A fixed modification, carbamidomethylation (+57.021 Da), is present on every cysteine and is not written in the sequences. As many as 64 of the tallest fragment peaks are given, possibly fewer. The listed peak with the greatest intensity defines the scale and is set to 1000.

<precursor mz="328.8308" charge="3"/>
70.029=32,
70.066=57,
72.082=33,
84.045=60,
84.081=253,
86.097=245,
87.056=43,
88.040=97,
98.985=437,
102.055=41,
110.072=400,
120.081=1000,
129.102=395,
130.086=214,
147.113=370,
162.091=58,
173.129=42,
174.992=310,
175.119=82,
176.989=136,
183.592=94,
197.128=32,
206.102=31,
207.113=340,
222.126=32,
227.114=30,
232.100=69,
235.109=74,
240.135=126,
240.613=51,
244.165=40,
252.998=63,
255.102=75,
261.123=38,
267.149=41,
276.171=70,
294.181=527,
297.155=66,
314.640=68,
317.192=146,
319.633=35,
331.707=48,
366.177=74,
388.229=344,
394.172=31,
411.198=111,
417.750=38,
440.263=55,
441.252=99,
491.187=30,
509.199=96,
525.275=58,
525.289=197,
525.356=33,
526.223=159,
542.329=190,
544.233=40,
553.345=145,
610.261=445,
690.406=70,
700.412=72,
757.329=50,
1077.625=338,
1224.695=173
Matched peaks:
- y1, 147.113
- y2, 294.181
- y3, 441.252
- b5, 544.233
- y1-18, 129.102
- y1-17, 130.086
- y2-18, 276.171
- b2-18, 240.135
- b3-18, 297.155
- b4-18, 411.198
- b4-18^2, 206.102
- b5-18, 526.223
- a1, 102.055
- E-18 immonium, 84.045
- K-17 immonium, 84.081
- N immonium, 87.056
- D immonium, 88.040
- F immonium, 120.081
Best candidate: EKGNDFFK
Posterior probability: 90%
Molecular formula: C45H65N11O14
Residues whose order the peaks leave open: E1-D5

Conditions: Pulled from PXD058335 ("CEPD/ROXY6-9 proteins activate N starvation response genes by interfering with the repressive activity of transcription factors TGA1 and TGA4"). The specimen is from Arabidopsis thaliana. Experimental condition: strain: Col-0; material: root; treatment: biotin 150 µM, 1 h; extract: streptavidin pull-down of biotinylated proteins. Peptides were produced with trypsin as the protease. Tandem mass spectra were obtained on Q Exactive HF. These are deconvoluted peaks, so an ion of higher charge, the precursor included, can appear at its 1+ m/z.